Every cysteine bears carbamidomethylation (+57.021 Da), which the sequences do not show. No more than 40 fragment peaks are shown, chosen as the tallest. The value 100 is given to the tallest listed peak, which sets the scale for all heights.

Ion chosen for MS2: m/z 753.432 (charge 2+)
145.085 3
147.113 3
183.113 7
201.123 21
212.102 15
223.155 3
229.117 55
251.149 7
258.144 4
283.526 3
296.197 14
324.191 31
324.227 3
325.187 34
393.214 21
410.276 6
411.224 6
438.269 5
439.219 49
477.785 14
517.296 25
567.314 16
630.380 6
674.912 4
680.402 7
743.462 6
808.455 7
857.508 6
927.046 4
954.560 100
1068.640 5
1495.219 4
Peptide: (pyro)-QVIDIPNLIELQK
Certainty: secure
Elemental formula: C69H116N16O21
Calculated mass: 1504.8501 Da
Bonds covered: 8 of 12
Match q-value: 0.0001
Source protein: DNA-directed RNA polymerase subunit beta (rpoB, Q6MJ09)
Residues: 32-44
Protein's organism: Bdellovibrio bacteriovorus
Order taken from the database: Q1-I3, E10-Q12
Peak annotations:
147.11,y1
183.11,a2
201.12,ID-28 internal
212.10,PN internal
229.12,ID internal
258.14,y2-17
296.20,a3
324.19,b3
325.19,IPN internal
411.22,a4
438.27,IPNL internal
439.22,b4
477.79,y8^2
517.30,y4
567.31,PNLIE internal
630.38,y5
743.46,y6
857.51,y7
954.56,y8

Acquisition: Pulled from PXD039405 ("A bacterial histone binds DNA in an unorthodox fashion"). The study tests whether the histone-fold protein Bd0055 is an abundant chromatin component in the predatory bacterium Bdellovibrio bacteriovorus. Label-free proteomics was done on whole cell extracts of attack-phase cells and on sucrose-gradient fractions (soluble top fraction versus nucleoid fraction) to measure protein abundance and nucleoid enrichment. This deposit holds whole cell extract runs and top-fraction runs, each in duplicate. Proteins were proteolysed with trypsin. Dissociation method: HCD.